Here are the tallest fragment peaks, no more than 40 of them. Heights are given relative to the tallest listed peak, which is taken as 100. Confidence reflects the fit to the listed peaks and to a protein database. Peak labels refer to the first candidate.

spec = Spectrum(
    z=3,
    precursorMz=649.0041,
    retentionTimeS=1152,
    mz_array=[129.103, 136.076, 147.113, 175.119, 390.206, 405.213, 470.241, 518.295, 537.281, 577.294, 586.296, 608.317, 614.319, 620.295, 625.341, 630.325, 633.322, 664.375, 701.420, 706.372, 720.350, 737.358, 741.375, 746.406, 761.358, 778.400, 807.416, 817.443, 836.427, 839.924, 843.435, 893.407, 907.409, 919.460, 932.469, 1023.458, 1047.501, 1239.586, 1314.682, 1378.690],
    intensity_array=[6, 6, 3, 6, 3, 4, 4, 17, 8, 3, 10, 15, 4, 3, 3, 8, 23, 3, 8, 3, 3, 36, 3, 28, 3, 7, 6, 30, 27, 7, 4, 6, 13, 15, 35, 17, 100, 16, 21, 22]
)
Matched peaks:
| m/z | ion |
|---|---|
| 737.358 | y6 |
| 817.443 | b10-NH3 |
| 836.427 | y7 |
| 1378.690 | y12 |
| 1314.682 | y12-CH4SO |
| 608.317 | y5 |
| 919.460 | y8-CH4SO |
| 537.281 | y4 |
| 778.400 | b16++ |
| 175.119 | y1 |
| 390.206 | y3 |
| 664.375 | b8 |
Candidate: LGPGGGKPVAQM(+15.99)VEAFQSR
Match confidence: 90%
Also possible: none close
Modified residues: oxidation on M12
Elemental formula: C84H137N25O26S
Calculated mass: 1943.9887 Da
Explained intensity: 36%
Cleavages seen: 8 of 18
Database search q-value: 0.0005
Source protein: Aminotransferase class I/classII large domain-containing protein (PPAR00522_LOCUS736, A0A7S0UML8)
Residues: 331-349
Stretches of unproven order: L1-K7, V9-M12, Q17-S18

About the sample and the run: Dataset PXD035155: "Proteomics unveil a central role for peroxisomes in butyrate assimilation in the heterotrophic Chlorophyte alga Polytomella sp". Source organism: Polytomella sp. SAG 198.80. The protease here was trypsin. The experiment used Q Exactive HF as its mass spectrometer.